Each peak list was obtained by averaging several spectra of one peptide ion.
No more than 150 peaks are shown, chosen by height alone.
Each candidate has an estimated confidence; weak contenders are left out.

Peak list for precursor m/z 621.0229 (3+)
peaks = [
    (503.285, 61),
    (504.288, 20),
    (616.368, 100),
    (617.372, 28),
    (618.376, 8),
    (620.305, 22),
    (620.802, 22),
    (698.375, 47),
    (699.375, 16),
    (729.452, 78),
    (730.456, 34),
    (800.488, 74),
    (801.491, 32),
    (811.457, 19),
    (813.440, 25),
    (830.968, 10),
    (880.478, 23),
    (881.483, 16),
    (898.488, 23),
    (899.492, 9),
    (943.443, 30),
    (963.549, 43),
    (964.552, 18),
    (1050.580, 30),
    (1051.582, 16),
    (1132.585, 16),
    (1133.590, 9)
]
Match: VTKPGTNISYAILQTVR
ID confidence: high
Modifications: none | Elemental formula: C83H141N23O25 | Calculated mass: 1860.0469 Da | Bonds covered: 8 of 16
Peak labels:
503.285 y4
504.288 y4 13C
616.368 y5
617.372 y5 13C
618.376 y5 13C2
698.375 b7
699.375 b7 13C
729.452 y6
730.456 y6 13C
800.488 y7
801.491 y7 13C
811.457 b8
830.968 y15++
880.478 b9-H2O
881.483 b9-H2O 13C
898.488 b9
899.492 b9 13C
963.549 y8
964.552 y8 13C
1050.580 y9
1051.582 y9 13C
1132.585 b11
1133.590 b11 13C

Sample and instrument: In terms of species, the sample is from Zea mays. Fragmentation by CID.